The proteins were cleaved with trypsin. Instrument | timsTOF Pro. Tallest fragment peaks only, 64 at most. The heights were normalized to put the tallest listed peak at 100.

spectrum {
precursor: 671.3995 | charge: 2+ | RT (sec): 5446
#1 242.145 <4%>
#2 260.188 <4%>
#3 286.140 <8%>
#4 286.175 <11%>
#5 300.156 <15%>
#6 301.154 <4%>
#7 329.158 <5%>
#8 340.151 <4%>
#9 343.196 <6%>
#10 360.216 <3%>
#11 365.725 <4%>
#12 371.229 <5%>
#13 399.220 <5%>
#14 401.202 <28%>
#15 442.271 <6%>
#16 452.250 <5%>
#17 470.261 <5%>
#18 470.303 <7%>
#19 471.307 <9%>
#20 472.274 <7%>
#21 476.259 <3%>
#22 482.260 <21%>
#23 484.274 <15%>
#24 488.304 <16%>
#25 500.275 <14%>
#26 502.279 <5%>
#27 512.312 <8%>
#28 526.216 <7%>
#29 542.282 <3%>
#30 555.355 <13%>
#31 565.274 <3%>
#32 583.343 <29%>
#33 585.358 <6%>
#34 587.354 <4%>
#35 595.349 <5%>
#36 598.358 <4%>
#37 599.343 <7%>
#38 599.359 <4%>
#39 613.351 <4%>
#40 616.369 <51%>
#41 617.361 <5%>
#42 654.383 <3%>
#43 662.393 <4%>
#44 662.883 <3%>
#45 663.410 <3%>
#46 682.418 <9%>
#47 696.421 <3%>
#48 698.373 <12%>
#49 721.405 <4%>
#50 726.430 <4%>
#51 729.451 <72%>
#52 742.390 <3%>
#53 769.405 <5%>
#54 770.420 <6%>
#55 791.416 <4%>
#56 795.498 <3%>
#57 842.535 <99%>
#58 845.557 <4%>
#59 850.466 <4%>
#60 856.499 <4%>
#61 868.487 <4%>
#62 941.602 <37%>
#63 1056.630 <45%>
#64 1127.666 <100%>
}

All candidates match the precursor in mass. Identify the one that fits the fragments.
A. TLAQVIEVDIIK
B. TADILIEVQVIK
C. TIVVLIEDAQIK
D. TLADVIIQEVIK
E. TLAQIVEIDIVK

The answer is TLADVIIQEVIK, option D. Matching the b and y ions to the spectrum gives 4 for A, 4 for B, 1 for C, 13 for D and 3 for E.

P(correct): 99%
Explained peaks: 488.304 [y4], 616.369 [y5], 729.451 [y6], 842.535 [y7], 941.602 [y8], 471.307 [y8^2], 1056.630 [y9], 1127.666 [y10], 286.175 [b3], 401.202 [b4], 500.275 [b5], 613.351 [b6], 726.430 [b7], 470.303 [y4-H2O], 598.358 [y5-H2O], 599.343 [y5-NH3], 482.260 [b5-H2O], 595.349 [b6-H2O], 472.274 [a5], 585.358 [a6], 662.393 [precursor-H2O^2], 662.883 [precursor-NH3^2], 286.140 [int ADV], 300.156 [int LAD], 470.261 [int IQEV], 484.274 [int IIQE]